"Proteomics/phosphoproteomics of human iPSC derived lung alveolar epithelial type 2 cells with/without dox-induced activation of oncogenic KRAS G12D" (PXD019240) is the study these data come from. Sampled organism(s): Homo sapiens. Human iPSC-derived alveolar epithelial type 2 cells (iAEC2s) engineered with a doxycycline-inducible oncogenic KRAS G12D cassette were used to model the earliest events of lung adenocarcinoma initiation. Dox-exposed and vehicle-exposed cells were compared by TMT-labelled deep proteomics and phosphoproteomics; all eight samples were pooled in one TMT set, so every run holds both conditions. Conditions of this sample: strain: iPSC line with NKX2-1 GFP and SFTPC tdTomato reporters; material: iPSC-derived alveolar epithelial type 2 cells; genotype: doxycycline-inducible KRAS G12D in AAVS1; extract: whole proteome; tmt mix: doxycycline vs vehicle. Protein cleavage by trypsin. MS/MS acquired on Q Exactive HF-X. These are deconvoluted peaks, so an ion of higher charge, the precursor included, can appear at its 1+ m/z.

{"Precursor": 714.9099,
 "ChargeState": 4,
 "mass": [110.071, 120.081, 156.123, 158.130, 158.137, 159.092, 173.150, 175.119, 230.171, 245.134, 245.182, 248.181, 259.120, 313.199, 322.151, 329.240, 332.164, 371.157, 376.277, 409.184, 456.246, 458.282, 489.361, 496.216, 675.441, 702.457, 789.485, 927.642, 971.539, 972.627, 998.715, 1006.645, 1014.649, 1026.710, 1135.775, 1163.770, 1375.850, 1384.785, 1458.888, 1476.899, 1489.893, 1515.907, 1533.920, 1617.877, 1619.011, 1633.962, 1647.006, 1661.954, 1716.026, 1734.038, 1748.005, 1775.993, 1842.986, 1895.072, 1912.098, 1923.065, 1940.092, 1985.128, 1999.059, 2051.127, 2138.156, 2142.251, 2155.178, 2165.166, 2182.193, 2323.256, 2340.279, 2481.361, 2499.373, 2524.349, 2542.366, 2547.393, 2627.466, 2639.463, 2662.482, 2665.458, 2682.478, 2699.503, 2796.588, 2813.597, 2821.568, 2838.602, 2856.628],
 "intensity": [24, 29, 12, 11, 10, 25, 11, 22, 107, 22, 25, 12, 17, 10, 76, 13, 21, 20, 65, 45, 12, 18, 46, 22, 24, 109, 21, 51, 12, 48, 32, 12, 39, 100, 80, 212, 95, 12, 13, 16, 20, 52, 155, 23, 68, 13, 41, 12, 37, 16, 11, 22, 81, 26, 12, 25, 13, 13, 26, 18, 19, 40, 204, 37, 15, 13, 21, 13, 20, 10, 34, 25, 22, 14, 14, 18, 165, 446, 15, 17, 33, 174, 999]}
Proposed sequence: [TMT6plex]-K[TMT6plex]DVGRPQPGRENFQNWLK[TMT6plex]
Match confidence: near certain
Mods: a TMT 6/10/11-plex tag on the N-terminus, a TMT 6/10/11-plex tag on K1 and a TMT 6/10/11-plex tag on K18; Molecular formula: C120[13C]12H209N34[15N]3O33; Precursor error: -0.8 ppm; Matched intensity: 43%; Protein match: Transgelin-2 (TAGLN2, P37802); Location: 40-57; Observed mass: 2855.610 Da; Residues whose order the peaks leave open: K1-D2, V3-R5, P6-Q7, P8-F13
Assigned peaks: 376.277 [y1 +K[TMT6plex]], 489.361 [y2 +L], 245.182 [y2(2+)], 675.441 [y3 +W], 789.485 [y4 +N], 1617.877 [y11], 1842.986 [y13 +PQ], 2155.178 [y16 +VGR], 702.457 [b2 +[TMT6plex]-K[TMT6plex]D], 1014.649 [b5 +VGR], 1940.092 [b13], 2182.193 [b15 +QN], 2481.361 [b17 +WL], 2138.156 [y16-NH3], 1661.954 [b11-NH3], 1775.993 [b12-NH3], 1923.065 [b13-NH3], 2051.127 [b14-NH3], 2165.166 [b15-NH3], 1912.098 [a13], 2856.628 [parent], 120.081 [F immonium], 159.092 [W immonium], 230.171 [cleaved tag]